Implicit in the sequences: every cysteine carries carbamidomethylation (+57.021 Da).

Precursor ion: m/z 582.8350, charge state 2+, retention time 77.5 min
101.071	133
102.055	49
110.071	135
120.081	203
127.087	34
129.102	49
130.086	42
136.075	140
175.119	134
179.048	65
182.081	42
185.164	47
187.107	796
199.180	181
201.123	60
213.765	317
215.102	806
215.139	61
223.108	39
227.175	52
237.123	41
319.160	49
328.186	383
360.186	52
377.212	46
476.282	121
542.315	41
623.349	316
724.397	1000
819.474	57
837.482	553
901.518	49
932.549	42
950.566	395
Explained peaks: y1+ +R = 175.119, y3+ +TT = 377.212, y4+ +V = 476.282, y5+ +F = 623.349, y6+ +T = 724.397, y7+ +L = 837.482, y8+ +L = 950.566, b2+ +DV = 215.102, b3+ +L = 328.186, b5+ +LT = 542.315, y3-NH3+ = 360.186, y7-H2O+ = 819.474, y8-H2O+ = 932.549, a2+ = 187.107, int(LL-CO) = 199.180, int(VT) = 201.123, int(LT) = 215.139, int(LL) = 227.175, Imm-F = 120.081
ID: DVLLTFVTTR (0.99)
Chemical formula: C53H89N13O16
Theoretical neutral mass: 1163.6550 Da
Precursor mass error: +0.4 ppm
Explained intensity: 81%
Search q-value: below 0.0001
Organism: Mus musculus
Stretches of unproven order: D1-V2

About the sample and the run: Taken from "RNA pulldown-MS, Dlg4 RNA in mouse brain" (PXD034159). Sample origin: Mus musculus. Recorded for this sample: material: brain lysate; extract: RNA pulldown eluate (biotin elution). Proteins were digested with trypsin. The instrument used was Q Exactive HF.